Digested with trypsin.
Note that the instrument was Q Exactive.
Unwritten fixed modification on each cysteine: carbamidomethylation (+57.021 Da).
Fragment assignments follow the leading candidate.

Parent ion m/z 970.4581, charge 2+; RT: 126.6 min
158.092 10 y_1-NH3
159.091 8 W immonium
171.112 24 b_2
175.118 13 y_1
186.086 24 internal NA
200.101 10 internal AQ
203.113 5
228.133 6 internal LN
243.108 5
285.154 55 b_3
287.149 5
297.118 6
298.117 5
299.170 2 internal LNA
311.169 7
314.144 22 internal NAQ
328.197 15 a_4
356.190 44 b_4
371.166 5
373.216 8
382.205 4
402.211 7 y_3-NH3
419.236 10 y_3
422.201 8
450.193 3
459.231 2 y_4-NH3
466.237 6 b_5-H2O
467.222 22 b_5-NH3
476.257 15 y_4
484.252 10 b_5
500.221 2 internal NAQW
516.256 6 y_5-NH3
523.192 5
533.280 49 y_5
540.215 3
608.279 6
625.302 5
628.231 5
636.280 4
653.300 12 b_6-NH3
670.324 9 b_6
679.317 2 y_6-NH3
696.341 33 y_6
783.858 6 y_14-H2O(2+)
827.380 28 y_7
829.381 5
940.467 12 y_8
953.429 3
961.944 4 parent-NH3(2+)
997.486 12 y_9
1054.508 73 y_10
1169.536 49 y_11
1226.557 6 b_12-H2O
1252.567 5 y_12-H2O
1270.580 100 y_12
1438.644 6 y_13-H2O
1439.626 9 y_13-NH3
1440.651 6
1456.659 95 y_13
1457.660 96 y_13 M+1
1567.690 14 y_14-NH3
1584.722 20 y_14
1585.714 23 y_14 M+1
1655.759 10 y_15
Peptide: GLNAQWTDGGLMYGGPFR, 0.99
Molecular formula: C87H126N24O25S; Calculated mass: 1938.9047 Da; Precursor error: -1.6 ppm; Cleavages seen: 15 of 17; Neutral mass: 1938.902 Da